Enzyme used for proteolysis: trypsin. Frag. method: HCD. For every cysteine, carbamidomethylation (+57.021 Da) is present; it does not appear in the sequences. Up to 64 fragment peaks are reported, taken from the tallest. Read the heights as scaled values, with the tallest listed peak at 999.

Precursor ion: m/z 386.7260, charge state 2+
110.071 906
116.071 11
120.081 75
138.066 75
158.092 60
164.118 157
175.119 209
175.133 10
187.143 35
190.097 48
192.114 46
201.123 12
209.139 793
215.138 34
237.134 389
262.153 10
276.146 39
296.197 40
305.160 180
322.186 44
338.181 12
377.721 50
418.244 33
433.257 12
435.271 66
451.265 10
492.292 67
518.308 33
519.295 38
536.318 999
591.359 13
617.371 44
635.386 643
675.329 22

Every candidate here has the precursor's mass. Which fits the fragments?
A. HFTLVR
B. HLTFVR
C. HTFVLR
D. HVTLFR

HVTLFR, option D. b and y ions matched to peaks: 2 for A, 2 for B, 2 for C and 8 for D.

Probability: 99%
Fragment ions:
imm. H	110.07
imm. F	120.08
y1-NH3	158.09
y1	175.12
int(TL-CO)	187.14
int(VT)	201.12
a2	209.14
int(TL)	215.14
b2	237.13
y2-NH3	305.16
y2	322.19
b3	338.18
parent-H2O++	377.72
y3-NH3	418.24
b4-H2O	433.26
y3	435.27
b4	451.27
y4-H2O	518.31
y4-NH3	519.30
y4	536.32
y5-H2O	617.37
y5	635.39